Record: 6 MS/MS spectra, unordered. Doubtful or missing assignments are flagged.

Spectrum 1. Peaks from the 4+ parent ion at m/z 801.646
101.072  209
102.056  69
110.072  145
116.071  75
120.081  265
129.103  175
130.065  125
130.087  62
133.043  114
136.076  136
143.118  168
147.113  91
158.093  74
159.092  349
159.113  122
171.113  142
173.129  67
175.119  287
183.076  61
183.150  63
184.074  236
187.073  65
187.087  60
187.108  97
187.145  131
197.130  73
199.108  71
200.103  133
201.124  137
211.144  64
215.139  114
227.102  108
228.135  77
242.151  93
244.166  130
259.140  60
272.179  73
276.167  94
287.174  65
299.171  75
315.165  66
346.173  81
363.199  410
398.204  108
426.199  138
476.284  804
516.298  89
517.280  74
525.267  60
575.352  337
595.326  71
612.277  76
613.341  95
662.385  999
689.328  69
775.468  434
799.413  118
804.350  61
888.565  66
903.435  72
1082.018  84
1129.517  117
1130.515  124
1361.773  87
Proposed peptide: VAQGSGIWLQGC[+57.0215]C[+57.0215]EGTHGLSDTLLSVLSTR at M+1, probability 85%
Modified residues: carbamidomethylation on C12 and carbamidomethylation on C13 | Cleavages seen: 12 of 29 | Protein match: L-ornithine N(5)-monooxygenase (NCU07117, V5IKK3) | Observed mass: 3202.555 Da (M+1 peak)
Labelled peaks: 101.072 [imm. Q]; 102.056 [imm. E]; 110.072 [imm. H]; 133.043 [imm. C(cam)]; 143.118 [a2]; 158.093 [y1-NH3]; 159.092 [imm. W]; 159.113 [internal-SV-CO]; 171.113 [b2]; 173.129 [internal-LS-CO]; 175.119 [y1]; 187.073 [internal-EG]; 187.108 [internal-SV]; 187.145 [internal-TL-CO]; 197.130 [internal-TL-H2O]; 200.103 [internal-AQ]; 201.124 [internal-LS]; 215.139 [internal-TL]; 242.151 [internal-LQ]; 259.140 [y2-NH3]; 276.167 [y2]; 299.171 [b3]; 315.165 [internal-GSGI]; 346.173 [y3-NH3]; 363.199 [y3]; 426.199 [b5-NH3]; 476.284 [y4]; 575.352 [y5]; 595.326 [b7-H2O]; 662.385 [y6]; 775.468 [y7]; 799.413 [b8]; 1082.018 [y20(2+)]; 1361.773 [y13]

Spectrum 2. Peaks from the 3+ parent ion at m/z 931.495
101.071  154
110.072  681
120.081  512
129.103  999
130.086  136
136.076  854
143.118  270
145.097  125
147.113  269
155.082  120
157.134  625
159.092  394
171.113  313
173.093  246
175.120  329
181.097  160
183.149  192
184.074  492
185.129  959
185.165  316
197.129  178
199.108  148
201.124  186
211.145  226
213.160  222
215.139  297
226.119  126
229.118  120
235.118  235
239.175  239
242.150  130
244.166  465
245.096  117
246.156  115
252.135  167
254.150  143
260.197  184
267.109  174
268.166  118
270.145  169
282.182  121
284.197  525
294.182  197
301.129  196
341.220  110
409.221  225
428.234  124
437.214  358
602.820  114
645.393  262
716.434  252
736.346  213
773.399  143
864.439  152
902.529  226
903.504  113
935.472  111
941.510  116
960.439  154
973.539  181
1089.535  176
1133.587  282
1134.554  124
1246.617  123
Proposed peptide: AVEHPMAKPTAVLAEIC[+57.0215]AWAGTGAVLK at M+1, probability 90%
Modified residues: carbamidomethylation on C17 | Cleavages seen: 11 of 26 | Protein match: 26S proteasome regulatory subunit rpn-1 (rpn-1, Q7S8R8) | Observed mass: 2791.463 Da (M+1 peak)
Labelled peaks: 110.072 [imm. H]; 129.103 [y1-H2O]; 130.086 [y1-NH3]; 143.118 [a2]; 147.113 [y1]; 159.092 [imm. W]; 171.113 [b2]; 244.166 [y5(2+)]; 252.135 [internal-PTA-H2O]; 260.197 [y2]; 270.145 [internal-PTA]; 284.197 [internal-AVL]; 341.220 [internal-GAVL]; 409.221 [a4]; 428.234 [internal-PMAK]; 437.214 [b4]; 645.393 [y7]; 716.434 [y8]; 736.346 [b7]; 864.439 [b8]; 973.539 [y10]; 1133.587 [b11]

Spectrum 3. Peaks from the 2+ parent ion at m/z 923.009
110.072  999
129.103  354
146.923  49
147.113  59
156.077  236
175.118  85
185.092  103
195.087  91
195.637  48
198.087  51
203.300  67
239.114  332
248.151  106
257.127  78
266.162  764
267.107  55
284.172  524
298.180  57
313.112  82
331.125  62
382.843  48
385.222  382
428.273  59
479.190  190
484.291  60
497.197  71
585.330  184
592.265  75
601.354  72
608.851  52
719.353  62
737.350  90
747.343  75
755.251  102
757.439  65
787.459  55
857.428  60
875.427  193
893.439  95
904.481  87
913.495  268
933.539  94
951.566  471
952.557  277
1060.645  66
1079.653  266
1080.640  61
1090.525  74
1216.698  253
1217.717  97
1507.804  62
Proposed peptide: EGGSPSIHKGPLVTVTHK at M+1, probability 99%
Modified residues: none | Cleavages seen: 9 of 17 | Protein match: homoisocitrate dehydrogenase (lys-7, Q7SH15) | Observed mass: 1844.003 Da (M+1 peak)
Labelled peaks: 110.072 [imm. H]; 129.103 [y1-H2O]; 147.113 [y1]; 185.092 [internal-SP]; 239.114 [internal-TH]; 266.162 [y2-H2O]; 284.172 [y2]; 313.112 [b4-H2O]; 331.125 [b4]; 385.222 [y3]; 484.291 [y4]; 497.197 [b6-H2O]; 585.330 [y5]; 608.851 [y11(2+)]; 747.343 [b8-H2O]; 757.439 [y14(2+)]; 875.427 [b9-H2O]; 893.439 [b9]; 913.495 [parent-H2O(2+)]; 933.539 [y9-H2O]; 951.566 [y9]; 1079.653 [y10]; 1216.698 [y11]

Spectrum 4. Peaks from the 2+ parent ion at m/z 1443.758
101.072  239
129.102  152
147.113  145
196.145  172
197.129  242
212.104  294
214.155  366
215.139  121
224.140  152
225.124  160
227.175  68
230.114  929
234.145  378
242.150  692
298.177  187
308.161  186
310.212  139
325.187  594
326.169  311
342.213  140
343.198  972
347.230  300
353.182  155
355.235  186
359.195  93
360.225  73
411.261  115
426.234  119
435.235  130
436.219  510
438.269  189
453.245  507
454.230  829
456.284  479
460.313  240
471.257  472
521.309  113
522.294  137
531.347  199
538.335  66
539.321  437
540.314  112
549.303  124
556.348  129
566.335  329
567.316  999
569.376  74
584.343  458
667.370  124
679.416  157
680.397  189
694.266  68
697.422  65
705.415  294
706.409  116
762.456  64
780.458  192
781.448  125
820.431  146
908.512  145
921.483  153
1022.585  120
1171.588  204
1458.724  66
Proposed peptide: QLTQILTQLQTSASSLSYTDSSALLSK at M+2, probability 70%; alternatively QLTQILTQLQ[+0.9840]TSASSLSYTDSSALLSK at M+1, probability 25%
Protein match: 26S proteasome non-ATPase regulatory subunit 8 (rpn-12, Q7S027) | Observed mass: 2885.501 Da (M+2 peak)
Labelled peaks (top candidate): 101.072 [a1]; 129.102 [y1-H2O]; 147.113 [y1]; 197.129 [internal-LT-H2O]; 212.104 [internal-TQ-H2O]; 214.155 [a2]; 215.139 [internal-LT]; 224.140 [b2-H2O]; 225.124 [b2-NH3]; 227.175 [internal-IL]; 230.114 [internal-TQ]; 234.145 [y2]; 242.150 [b2]; 325.187 [b3-H2O]; 326.169 [b3-NH3]; 343.198 [b3]; 347.230 [y3]; 355.235 [internal-QIL]; 359.195 [internal-ASSL]; 453.245 [b4-H2O]; 454.230 [b4-NH3]; 456.284 [internal-LTQI]; 460.313 [y4]; 471.257 [b4]; 531.347 [y5]; 556.348 [a5]; 566.335 [b5-H2O]; 567.316 [b5-NH3]; 584.343 [b5]; 679.416 [b6-H2O]; 680.397 [b6-NH3]; 697.422 [b6]; 705.415 [y7]; 780.458 [b7-H2O]; 781.448 [b7-NH3]; 820.431 [y8]; 908.512 [b8-H2O]; 921.483 [y9]; 1022.585 [b9-NH3]; 1171.588 [y11]; 1458.724 [y14]

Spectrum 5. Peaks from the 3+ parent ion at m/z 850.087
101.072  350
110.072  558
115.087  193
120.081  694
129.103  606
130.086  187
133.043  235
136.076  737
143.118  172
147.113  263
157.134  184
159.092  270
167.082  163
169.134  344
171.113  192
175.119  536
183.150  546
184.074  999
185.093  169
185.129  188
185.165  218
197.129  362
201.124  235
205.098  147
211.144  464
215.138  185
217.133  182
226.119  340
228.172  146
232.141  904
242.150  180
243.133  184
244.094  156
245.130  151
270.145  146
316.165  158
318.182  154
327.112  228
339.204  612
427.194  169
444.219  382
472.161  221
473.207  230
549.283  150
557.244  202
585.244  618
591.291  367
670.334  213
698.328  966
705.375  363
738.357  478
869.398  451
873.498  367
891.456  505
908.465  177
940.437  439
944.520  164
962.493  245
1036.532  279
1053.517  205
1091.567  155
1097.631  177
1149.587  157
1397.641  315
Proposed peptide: SSC[+57.0215]HLLPLQLPSC[+57.0215]LAMFFPDGR at M+2, probability 99%
Modified residues: carbamidomethylation on C3 and carbamidomethylation on C13 | Cleavages seen: 14 of 21 | Protein match: Early conidial development-2 protein (ecd-2, A7UX65) | Observed mass: 2547.239 Da (M+2 peak)
Labelled peaks: 101.072 [imm. Q]; 110.072 [imm. H]; 120.081 [imm. F]; 133.043 [imm. C(cam)]; 175.119 [y1]; 232.141 [y2]; 339.204 [internal-PLQ]; 427.194 [y4-NH3]; 444.219 [y4]; 472.161 [b4]; 585.244 [b5]; 591.291 [y5]; 670.334 [a6]; 698.328 [b6]; 738.357 [y6]; 869.398 [y7]; 908.465 [b8]; 940.437 [y8]; 1036.532 [b9]; 1053.517 [y9]; 1397.641 [y12]

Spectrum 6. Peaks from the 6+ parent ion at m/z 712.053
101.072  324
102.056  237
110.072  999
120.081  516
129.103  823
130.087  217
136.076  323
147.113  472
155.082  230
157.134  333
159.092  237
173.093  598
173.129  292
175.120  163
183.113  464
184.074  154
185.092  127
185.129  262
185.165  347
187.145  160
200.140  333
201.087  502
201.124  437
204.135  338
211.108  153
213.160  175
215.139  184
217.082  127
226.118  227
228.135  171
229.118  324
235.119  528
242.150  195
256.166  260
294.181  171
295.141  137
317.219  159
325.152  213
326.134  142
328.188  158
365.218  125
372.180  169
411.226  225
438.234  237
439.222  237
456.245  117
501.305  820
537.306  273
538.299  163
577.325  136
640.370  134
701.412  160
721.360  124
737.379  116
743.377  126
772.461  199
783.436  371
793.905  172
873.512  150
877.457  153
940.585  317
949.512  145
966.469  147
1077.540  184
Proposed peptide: QVDLVIAALQPHHPNVHFQVHALATLGDKN[+0.9840]QTASLPSLGK at M+1, probability 15%; alternatively QVDLVIAALQPHHPN[+0.9840]VHFQVHALATLGDKNQTASLPSLGK at M+1, probability 15%; alternatively QVDLVIAALQPHHPNVHFQVHALATLGDKNQTASLPSLGK at M+2, probability 15%; alternatively QVDLVIAALQ[+0.9840]PHHPNVHFQVHALATLGDKNQTASLPSLGK at M+1, probability 5%
Observed mass: 4266.274 Da (M+1 peak)
Labelled peaks (top candidate): 101.072 [a1]; 110.072 [imm. H]; 120.081 [imm. F]; 129.103 [y1-H2O]; 130.087 [y1-NH3]; 147.113 [y1]; 200.140 [a2]; 204.135 [y2]; 211.108 [b2-NH3]; 228.135 [b2]; 242.150 [y5-H2O(2+)]; 256.166 [internal-IAA]; 317.219 [y3]; 325.152 [b3-H2O]; 326.134 [b3-NH3]; 328.188 [internal-VDL]; 372.180 [internal-PHH]; 438.234 [b4-H2O]; 439.222 [b4-NH3]; 456.245 [b4]; 501.305 [y5]; 537.306 [b5-H2O]; 772.461 [y8]; 873.512 [y9]

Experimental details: The sample was prepared from Neurospora crassa. Sample details: strain: FGSC 2489; genotype: wild type; medium: Vogel's salts, pre-grown on 2% sucrose; treatment: D-galacturonic acid + L-rhamnose; dose: 1 mM each; time: 2 minute. The enzyme used for digestion was trypsin. Acquired on Q Exactive.